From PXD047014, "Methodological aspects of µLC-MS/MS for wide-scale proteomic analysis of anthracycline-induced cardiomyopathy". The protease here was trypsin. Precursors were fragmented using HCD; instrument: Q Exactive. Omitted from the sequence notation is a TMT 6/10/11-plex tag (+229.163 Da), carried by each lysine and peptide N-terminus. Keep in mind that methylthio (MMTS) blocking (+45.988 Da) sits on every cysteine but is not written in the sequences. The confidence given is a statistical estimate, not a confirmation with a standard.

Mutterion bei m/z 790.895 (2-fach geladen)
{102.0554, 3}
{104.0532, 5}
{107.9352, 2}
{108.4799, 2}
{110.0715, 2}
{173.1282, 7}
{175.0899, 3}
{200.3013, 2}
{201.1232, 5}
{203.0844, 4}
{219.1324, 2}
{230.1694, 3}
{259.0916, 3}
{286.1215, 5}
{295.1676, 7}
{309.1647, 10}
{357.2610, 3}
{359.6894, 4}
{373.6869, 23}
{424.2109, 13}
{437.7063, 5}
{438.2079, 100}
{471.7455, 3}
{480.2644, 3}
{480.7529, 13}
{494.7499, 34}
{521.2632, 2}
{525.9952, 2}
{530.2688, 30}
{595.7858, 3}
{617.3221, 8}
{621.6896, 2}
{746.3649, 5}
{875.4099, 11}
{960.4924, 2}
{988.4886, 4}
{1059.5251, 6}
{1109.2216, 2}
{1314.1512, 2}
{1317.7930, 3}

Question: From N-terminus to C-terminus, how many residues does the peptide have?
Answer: 12 residues in total.

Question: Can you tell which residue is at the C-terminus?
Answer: Residue: threonine (T).

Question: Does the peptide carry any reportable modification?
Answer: Nope.

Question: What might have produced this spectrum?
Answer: YSHEEIAMATVT (very strong, 99%)

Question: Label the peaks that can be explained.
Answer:
y(1)-18: 102.06
imm M: 104.05
imm H: 110.07
y(2)-18: 201.12
y(2): 219.13
cleaved tag: 230.17
b(2): 480.26
b(6)^2+: 494.75
b(7)-18^2+: 521.26
b(7)^2+: 530.27
b(8)^2+: 595.79
b(3): 617.32
b(4): 746.36
b(5): 875.41
a(6): 960.49
b(6): 988.49
b(7): 1059.53

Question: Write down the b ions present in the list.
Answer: b2, b3, b4, b5, b6, b7 and b8.

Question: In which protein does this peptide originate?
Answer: Fructose-bisphosphate aldolase A (ALDOA, P00883), residues 244 to 255.

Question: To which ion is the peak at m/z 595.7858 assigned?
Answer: At m/z 595.7858: b(8)^2+, corresponding to the first 8 residues (YSHEEIAM), charge 2+.